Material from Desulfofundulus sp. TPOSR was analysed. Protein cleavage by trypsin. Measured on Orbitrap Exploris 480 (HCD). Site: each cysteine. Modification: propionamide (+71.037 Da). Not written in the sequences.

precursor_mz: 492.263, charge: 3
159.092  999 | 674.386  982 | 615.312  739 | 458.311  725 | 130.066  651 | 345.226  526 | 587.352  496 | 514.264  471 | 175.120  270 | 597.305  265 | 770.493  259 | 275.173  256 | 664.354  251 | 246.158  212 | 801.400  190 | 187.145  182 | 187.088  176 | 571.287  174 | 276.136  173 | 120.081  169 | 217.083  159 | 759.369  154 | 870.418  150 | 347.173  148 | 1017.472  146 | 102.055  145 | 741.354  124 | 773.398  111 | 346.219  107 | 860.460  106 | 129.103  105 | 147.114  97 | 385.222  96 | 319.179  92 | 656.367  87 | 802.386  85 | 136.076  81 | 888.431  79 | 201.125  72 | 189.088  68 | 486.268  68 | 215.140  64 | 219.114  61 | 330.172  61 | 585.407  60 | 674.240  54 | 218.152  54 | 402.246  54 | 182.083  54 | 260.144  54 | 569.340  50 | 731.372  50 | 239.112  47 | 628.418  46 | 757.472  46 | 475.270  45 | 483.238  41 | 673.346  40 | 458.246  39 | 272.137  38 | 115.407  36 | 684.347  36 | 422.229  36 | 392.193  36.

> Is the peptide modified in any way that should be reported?
No.

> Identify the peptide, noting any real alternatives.
* RDLETWSELVAR (confidence 0.99)

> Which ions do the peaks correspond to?
175.120: y1; 246.158: y2; 345.226: y3; 458.311: y4; 587.352: y5; 674.386: y6; 860.460: y7; 272.137: b2; 385.222: b3; 514.264: b4; 615.312: b5; 801.400: b6; 888.431: b7; 1017.472: b8; 569.340: y5-H2O; 597.305: b5-H2O; 392.193: b6-H2O++; 870.418: b7-H2O; 486.268: a4; 773.398: a6; 189.088: int. SE-CO; 217.083: int. SE; 102.055: immonium E; 159.092: immonium W

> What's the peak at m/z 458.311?
Peak at m/z 458.311, assigned y4: the last 4 residues (LVAR), charge 1+.

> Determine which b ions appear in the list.
b2, b3, b4, b5, b6, b7 and b8.

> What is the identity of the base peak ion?
m/z 159.092, ion immonium W, the immonium ion of tryptophan.

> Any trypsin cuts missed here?
1 skipped, after R1.